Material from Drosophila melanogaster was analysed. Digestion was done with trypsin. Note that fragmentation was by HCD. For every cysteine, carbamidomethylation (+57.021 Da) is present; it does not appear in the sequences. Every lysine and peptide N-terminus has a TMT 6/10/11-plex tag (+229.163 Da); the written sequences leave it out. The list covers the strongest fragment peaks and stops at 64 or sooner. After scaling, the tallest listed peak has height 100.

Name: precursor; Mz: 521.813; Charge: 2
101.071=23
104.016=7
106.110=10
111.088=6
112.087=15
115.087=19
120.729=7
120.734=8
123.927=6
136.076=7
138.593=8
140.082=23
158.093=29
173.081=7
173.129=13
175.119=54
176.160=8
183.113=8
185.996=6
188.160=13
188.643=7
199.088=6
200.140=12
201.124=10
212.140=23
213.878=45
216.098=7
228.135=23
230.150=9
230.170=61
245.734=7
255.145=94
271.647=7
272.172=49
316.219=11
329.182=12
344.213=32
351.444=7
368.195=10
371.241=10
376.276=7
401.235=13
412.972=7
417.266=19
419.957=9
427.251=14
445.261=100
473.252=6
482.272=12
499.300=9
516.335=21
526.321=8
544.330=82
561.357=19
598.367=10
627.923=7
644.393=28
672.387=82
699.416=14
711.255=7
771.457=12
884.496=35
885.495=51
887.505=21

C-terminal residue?
Arginine, symbol R.

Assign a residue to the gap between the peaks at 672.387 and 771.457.
Delta = 99.070; match: valine (V) (residue mass 99.068).

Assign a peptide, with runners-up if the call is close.
NTVQVPR - near certain, 99%

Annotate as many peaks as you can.
Imm-Q (101.071); Imm-R-NH3 (112.087); y1-NH3 (158.093); int. TV-CO (173.129); y1 (175.119); int. TV-H2O (183.113); int. VQ-CO (200.140); int. TV (201.124); int. VQ (228.135); intact tag (230.170); y2-NH3 (255.145); y2 (272.172); a1 (316.219); int. TVQ (329.182); b1 (344.213); y3 (371.241); a2 (417.266); b2-H2O (427.251); b2 (445.261); y4-NH3 (482.272); y4 (499.300); a3 (516.335); b3-H2O (526.321); b3 (544.330); y5 (598.367); a4 (644.393); b4 (672.387); y6 (699.416); b5 (771.457)